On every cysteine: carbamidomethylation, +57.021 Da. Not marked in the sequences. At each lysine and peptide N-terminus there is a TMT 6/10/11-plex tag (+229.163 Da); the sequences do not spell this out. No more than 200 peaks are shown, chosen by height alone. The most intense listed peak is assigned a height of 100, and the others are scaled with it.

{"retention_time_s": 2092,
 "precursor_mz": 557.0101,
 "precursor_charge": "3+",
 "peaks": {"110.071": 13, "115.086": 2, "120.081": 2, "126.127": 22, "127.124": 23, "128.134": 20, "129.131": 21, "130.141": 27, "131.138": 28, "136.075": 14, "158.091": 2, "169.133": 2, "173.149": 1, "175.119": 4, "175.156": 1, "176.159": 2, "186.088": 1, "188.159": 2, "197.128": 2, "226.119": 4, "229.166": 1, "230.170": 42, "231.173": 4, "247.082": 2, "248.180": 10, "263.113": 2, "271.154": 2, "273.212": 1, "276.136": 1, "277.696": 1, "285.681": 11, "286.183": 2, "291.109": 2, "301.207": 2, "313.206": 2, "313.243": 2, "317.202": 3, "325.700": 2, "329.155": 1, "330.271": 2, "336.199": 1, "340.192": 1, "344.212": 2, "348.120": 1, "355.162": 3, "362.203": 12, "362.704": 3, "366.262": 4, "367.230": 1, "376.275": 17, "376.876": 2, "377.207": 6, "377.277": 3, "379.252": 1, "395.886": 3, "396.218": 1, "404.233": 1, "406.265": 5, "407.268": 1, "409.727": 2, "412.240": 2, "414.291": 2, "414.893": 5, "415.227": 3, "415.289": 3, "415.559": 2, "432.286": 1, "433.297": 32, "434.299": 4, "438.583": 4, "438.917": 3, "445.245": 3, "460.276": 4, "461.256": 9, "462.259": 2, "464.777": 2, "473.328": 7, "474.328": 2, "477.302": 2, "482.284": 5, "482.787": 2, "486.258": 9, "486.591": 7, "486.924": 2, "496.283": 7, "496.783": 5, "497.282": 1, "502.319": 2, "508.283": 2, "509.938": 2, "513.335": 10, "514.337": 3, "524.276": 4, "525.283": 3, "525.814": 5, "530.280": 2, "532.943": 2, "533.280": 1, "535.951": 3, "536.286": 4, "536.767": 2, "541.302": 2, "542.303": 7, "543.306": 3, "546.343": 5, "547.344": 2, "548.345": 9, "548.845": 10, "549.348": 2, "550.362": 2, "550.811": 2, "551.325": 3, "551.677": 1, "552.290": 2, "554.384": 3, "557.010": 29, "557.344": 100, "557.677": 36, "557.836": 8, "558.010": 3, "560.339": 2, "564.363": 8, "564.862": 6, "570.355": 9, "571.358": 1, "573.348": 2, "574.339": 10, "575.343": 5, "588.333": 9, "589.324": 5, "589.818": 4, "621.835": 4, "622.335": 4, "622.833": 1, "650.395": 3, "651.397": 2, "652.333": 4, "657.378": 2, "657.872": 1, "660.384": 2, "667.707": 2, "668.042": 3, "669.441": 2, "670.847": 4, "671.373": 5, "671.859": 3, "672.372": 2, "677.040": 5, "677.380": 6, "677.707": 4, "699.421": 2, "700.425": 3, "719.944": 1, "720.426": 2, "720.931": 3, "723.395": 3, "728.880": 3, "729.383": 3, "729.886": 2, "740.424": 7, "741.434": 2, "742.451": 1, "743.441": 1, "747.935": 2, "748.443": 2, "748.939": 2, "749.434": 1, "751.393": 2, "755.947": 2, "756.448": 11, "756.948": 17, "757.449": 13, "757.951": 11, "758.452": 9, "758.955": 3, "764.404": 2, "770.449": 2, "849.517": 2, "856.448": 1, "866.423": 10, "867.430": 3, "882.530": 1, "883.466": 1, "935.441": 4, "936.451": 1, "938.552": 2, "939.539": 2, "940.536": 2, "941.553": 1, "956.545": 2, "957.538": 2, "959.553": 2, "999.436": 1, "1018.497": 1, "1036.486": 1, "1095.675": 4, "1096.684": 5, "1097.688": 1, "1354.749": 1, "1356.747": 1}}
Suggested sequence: SSGIPVKPVNGR, 90%
Chemical formula: C68[13C]8H131N19[15N]2O20
Precursor error: -0.2 ppm
Share of listed intensity explained: 30%
Bond coverage: 6 of 11
Peak annotations:
reporter ion: 126.127
reporter ion: 127.124
reporter ion: 128.134
reporter ion: 129.131
reporter ion: 130.141
reporter ion: 131.138
y1-NH3: 158.091
y1: 175.119
intact tag: 230.170
intact tag 13C: 231.173
b1: 317.202
y3-NH3: 329.155
b2: 404.233
b3: 461.256
b3 13C: 462.259
y5: 542.303
y5 13C: 543.306
a4: 546.343
a4 13C: 547.344
y8(2+): 548.345
y8(2+) 13C: 548.845
y8(2+) 13C2: 549.348
parent(3+): 557.010
b7(2+): 564.363
b7(2+) 13C: 564.862
b4: 574.339
b4 13C: 575.343
y6-NH3: 882.530
y8: 1095.675
y8 13C: 1096.684
y8 13C2: 1097.688

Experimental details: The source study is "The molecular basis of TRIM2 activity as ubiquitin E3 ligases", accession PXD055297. The study covers Homo sapiens and Mus musculus. Conditions of this sample: method: TMT isobaric labelling, high pH reversed-phase fractionation, nanoLC-MS/MS DDA; fraction: fraction 3. The proteins underwent trypsin digestion. Precursor fragmentation: HCD.